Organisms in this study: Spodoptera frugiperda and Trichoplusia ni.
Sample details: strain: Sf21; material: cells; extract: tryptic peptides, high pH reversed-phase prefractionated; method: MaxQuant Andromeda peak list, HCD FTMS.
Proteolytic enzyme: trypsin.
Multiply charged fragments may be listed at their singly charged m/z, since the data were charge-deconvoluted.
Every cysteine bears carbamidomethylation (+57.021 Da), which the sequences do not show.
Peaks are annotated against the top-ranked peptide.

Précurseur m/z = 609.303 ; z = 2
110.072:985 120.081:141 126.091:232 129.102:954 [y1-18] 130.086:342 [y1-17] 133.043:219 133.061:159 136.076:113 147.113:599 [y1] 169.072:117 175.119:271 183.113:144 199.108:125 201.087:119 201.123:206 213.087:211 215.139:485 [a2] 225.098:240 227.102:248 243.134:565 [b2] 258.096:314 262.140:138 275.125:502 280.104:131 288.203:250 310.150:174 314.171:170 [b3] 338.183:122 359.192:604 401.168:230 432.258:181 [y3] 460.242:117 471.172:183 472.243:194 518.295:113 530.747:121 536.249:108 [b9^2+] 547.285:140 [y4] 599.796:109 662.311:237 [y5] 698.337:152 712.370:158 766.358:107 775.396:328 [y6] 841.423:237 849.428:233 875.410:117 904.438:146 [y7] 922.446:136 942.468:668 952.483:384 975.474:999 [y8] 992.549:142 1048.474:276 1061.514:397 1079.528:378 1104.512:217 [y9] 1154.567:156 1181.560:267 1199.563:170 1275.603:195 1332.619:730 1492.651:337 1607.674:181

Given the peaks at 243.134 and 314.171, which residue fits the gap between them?
The match is alanine (A): gap 71.037, residue mass 71.037.

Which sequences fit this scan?
  LEAELDDERK, probability 99%

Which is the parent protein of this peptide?
LOW QUALITY PROTEIN: myosin heavy chain, non-muscle (LOC118264677, A0A9R0E7Q1, Spodoptera frugiperda), residues 1601 to 1610 (not unique: other genes encoding it, 1).